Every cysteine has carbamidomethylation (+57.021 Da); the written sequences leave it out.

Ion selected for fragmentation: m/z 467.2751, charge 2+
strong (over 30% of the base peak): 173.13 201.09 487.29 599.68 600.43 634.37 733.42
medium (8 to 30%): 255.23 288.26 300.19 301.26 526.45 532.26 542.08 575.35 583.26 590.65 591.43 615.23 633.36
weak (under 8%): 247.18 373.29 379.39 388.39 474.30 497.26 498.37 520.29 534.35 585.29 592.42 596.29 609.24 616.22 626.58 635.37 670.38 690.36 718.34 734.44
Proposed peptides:
  SLVFSVPGK (almost certain, 99%)
Mods: none; Calculated monoisotopic mass: 932.5331 Da; Bond coverage: 5 of 8; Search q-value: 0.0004
Matched peaks:
y6: 634.37
y7: 733.42
b2: 201.09
a2: 173.13
y5: 487.29
y3: 301.26
b3: 300.19
b6: 633.36
y7 isotope: 734.44
b5: 534.35
y6 isotope: 635.37

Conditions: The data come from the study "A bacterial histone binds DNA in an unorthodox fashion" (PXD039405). Sample conditions: organism: Bdellovibrio bacteriovorus; material: cells; extract: sucrose gradient top fraction (soluble cytosolic proteins); method: LTQ Orbitrap Velos, CID, 120 min stepped gradient. The protein sample was treated with trypsin for digestion. The fragments were produced by CID. Low-resolution MS/MS; allow 0.5 m/z on fragment masses.